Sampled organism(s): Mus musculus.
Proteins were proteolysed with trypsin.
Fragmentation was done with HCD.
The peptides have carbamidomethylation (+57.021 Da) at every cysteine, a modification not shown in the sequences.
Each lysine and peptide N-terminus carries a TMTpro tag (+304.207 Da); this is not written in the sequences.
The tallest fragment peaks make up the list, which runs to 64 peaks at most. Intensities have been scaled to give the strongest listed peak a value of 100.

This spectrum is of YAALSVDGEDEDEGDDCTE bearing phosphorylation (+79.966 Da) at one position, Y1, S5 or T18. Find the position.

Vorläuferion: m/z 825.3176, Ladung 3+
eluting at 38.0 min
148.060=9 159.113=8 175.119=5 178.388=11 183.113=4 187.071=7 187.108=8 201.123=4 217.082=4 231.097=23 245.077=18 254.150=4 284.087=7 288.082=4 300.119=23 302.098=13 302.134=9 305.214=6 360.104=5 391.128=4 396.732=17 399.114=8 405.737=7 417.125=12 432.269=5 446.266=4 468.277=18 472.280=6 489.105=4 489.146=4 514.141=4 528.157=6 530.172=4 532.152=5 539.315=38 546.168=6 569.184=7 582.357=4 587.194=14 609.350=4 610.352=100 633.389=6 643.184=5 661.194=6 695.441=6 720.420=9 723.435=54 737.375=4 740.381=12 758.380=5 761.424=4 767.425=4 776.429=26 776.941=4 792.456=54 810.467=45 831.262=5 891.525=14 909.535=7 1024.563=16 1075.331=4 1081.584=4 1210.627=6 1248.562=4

The observation of b5 at 810.467, b6 at 909.535 and b7 at 1024.563 is consistent with T18 and inconsistent with S5. Ion evidence (b3 at 610.352, b4 at 723.435 and b5 at 810.467) fits T18, not Y1. T18 is the site: YAALSVDGEDEDEGDDCT(ph)E.

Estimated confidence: high, 99%
Assignments:
148.060,y1
489.105,y3
468.277,b1
539.315,b2
610.352,b3
723.435,b4
810.467,b5
909.535,b6
1024.563,b7
1081.584,b8
1210.627,b9
231.097,y2-H3PO4
391.128,y3-H3PO4
792.456,b5-H2O
891.525,b6-H2O
582.357,a3
695.441,a4
159.113,internal SV-CO
183.113,internal LS-H2O
187.071,internal GE
187.108,internal SV
201.123,internal LS
217.082,internal ED-CO
245.077,internal ED
284.087,internal DGE-H2O
288.082,internal GDD
302.098,internal DGE
302.134,internal SVD
360.104,internal DED
417.125,internal DGED
489.146,internal EDED
305.214,tag ion